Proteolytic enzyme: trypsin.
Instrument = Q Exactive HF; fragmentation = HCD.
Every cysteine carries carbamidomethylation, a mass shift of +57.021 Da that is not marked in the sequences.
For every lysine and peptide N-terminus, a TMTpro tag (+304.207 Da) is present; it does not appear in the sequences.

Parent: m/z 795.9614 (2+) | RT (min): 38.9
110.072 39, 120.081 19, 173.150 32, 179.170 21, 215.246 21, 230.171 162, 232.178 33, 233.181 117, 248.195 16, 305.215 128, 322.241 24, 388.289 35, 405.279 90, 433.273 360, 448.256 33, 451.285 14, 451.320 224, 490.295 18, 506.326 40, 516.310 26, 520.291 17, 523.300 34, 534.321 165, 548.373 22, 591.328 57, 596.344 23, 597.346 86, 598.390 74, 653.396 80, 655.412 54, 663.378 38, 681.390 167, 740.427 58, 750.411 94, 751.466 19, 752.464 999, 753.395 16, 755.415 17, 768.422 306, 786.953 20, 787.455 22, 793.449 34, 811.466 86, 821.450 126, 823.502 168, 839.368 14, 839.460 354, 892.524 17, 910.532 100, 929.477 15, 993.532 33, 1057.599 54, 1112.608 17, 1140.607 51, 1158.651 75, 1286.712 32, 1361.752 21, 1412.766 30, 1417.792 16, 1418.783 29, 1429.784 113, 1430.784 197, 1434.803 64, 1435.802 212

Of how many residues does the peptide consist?
9 amino acid residues.

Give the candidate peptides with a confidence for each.
QTFSAPGFK - almost certain

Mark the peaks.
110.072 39 unassigned, 120.081 19 immonium F, 173.150 32 unassigned, 179.170 21 unassigned, 215.246 21 unassigned, 230.171 162 unassigned, 232.178 33 unassigned, 233.181 117 unassigned, 248.195 16 unassigned, 305.215 128 cleaved tag, 322.241 24 unassigned, 388.289 35 unassigned, 405.279 90 a1, 433.273 360 b1, 448.256 33 unassigned, 451.285 14 unassigned, 451.320 224 y1, 490.295 18 unassigned, 506.326 40 a2, 516.310 26 b2-H2O, 520.291 17 unassigned, 523.300 34 unassigned, 534.321 165 b2, 548.373 22 unassigned, 591.328 57 unassigned, 596.344 23 unassigned, 597.346 86 unassigned, 598.390 74 y2, 653.396 80 a3, 655.412 54 y3, 663.378 38 b3-H2O, 681.390 167 b3, 740.427 58 a4, 750.411 94 b4-H2O, 751.466 19 unassigned, 752.464 999 y4, 753.395 16 unassigned, 755.415 17 unassigned, 768.422 306 b4, 786.953 20 prec-H2O(2+), 787.455 22 prec-NH3(2+), 793.449 34 unassigned, 811.466 86 a5, 821.450 126 b5-H2O, 823.502 168 y5, 839.368 14 unassigned, 839.460 354 b5, 892.524 17 y6-H2O, 910.532 100 y6, 929.477 15 unassigned, 993.532 33 b7, 1057.599 54 y7, 1112.608 17 a8, 1140.607 51 b8, 1158.651 75 y8, 1286.712 32 unassigned, 1361.752 21 unassigned, 1412.766 30 unassigned, 1417.792 16 unassigned, 1418.783 29 unassigned, 1429.784 113 unassigned, 1430.784 197 unassigned, 1434.803 64 unassigned, 1435.802 212 unassigned

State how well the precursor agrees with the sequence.
m/z calculated: 795.9604. Resulting error: +1.2 ppm.